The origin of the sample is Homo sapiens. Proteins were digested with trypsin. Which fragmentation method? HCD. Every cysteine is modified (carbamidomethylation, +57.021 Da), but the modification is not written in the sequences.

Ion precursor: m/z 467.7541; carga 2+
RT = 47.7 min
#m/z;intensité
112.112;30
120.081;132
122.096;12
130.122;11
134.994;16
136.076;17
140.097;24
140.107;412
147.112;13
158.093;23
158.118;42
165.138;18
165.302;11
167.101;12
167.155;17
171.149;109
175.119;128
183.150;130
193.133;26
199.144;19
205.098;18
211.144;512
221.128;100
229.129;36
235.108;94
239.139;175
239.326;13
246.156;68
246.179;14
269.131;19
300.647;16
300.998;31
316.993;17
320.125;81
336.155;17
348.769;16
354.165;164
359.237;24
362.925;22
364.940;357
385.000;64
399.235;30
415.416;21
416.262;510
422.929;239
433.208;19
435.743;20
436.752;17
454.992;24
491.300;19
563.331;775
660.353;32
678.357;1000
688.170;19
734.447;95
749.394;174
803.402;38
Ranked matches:
1) [+42.0106]-ITDFGLAR 0.99
Elemental formula: C42H67N11O13; Bonds covered: 6 of 7; Neutral mass: 933.494 Da
Fragment annotation:
m/z 120.081: imm. F
m/z 158.093: y1-17
m/z 175.119: y1
m/z 205.098: internal-FG
m/z 229.129: y2-17
m/z 239.139: b2-18
m/z 246.156: y2
m/z 320.125: internal-DFG
m/z 354.165: b3-18
m/z 359.237: y3
m/z 399.235: y4-17
m/z 416.262: y4
m/z 433.208: internal-DFGL
m/z 563.331: y5
m/z 660.353: y6-18
m/z 678.357: y6